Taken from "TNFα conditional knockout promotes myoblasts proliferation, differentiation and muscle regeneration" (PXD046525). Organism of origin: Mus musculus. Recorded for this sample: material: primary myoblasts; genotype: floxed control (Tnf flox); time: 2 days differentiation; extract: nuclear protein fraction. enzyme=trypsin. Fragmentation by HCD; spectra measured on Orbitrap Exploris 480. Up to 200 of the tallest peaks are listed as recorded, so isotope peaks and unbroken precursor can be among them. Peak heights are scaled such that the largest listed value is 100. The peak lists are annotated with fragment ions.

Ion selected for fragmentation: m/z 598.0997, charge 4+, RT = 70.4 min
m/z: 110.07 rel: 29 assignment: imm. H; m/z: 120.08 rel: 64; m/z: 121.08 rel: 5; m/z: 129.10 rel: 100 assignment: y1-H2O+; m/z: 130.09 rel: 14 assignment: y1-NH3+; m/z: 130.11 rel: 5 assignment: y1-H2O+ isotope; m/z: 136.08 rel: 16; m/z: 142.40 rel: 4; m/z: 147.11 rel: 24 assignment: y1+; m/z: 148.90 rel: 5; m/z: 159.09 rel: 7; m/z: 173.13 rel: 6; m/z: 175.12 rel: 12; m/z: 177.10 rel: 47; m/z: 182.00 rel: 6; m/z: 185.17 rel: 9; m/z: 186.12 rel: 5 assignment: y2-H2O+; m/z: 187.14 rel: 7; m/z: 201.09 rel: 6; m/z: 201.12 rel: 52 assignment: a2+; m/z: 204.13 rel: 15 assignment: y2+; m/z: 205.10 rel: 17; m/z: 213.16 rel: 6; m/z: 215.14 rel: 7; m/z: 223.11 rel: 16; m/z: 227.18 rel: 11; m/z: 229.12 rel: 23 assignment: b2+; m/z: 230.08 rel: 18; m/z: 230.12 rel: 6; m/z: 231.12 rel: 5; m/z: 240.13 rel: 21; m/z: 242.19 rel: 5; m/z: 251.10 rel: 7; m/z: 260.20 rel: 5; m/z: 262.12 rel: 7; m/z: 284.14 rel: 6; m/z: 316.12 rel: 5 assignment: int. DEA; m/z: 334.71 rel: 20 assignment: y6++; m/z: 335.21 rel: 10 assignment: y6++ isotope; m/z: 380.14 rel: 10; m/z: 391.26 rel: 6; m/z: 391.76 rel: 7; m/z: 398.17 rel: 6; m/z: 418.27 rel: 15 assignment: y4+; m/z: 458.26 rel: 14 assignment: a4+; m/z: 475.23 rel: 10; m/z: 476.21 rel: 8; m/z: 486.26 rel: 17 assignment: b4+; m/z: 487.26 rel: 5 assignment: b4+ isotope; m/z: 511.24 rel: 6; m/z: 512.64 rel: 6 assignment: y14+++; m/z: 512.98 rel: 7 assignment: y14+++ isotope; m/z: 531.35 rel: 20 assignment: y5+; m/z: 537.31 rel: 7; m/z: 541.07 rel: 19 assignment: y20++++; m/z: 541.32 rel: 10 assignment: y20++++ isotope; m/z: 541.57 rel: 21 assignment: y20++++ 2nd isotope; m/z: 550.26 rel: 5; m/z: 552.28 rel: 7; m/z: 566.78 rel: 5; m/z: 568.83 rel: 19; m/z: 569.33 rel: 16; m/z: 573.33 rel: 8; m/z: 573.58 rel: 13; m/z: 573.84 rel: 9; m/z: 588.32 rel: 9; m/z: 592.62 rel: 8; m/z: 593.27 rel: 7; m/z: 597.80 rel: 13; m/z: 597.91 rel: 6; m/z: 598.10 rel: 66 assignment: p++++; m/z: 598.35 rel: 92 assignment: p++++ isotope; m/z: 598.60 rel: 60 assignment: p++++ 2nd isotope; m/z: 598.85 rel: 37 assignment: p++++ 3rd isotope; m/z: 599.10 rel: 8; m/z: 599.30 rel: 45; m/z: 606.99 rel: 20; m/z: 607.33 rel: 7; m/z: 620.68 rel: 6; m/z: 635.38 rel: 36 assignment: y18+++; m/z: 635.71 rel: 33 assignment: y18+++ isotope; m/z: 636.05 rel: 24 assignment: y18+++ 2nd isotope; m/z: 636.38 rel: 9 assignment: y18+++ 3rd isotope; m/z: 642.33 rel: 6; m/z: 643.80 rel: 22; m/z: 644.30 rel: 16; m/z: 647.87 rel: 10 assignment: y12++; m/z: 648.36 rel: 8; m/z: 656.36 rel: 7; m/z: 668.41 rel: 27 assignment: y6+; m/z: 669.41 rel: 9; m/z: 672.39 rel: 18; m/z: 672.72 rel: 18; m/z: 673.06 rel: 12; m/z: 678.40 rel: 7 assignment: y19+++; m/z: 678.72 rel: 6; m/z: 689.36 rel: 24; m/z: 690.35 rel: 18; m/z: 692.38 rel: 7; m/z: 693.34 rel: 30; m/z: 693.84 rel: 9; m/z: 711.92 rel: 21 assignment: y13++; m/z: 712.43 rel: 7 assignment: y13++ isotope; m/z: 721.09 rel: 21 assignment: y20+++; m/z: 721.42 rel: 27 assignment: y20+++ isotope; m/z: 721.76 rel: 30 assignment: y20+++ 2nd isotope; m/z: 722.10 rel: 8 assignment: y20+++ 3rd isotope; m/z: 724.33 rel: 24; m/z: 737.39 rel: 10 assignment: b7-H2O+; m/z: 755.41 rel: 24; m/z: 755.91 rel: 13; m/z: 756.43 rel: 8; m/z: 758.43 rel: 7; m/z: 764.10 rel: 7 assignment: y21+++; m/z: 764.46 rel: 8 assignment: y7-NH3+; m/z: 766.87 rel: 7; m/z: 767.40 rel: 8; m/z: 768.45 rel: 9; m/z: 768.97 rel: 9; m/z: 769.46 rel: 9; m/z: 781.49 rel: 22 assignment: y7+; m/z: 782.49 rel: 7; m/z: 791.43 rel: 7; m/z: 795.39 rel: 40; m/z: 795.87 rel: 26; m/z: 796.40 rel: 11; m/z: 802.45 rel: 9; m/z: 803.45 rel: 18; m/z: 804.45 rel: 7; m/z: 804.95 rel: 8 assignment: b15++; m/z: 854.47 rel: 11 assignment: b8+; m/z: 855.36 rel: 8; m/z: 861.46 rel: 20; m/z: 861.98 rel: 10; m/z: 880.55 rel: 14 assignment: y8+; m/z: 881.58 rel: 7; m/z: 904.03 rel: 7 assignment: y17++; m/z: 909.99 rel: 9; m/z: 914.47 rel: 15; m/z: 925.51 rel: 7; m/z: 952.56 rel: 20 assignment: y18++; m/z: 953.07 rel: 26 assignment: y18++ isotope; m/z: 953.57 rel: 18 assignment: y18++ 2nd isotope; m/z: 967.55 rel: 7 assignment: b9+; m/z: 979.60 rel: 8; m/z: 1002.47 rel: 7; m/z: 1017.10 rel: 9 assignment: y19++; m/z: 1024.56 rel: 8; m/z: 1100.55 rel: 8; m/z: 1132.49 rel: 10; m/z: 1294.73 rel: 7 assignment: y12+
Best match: VEKEPTAVLKDEAVVLHLTLGK
How sure: very high
Alternatives: none close
PTMs: none
Molecular formula: C108H185N27O33
Calculated mass: 2388.3628 Da
Precursor error: +2.9 ppm
Explained intensity: 49%
Bond coverage: 15 of 21
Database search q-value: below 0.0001
Protein: HEAT repeat-containing protein 1 (Heatr1, G3X9B1)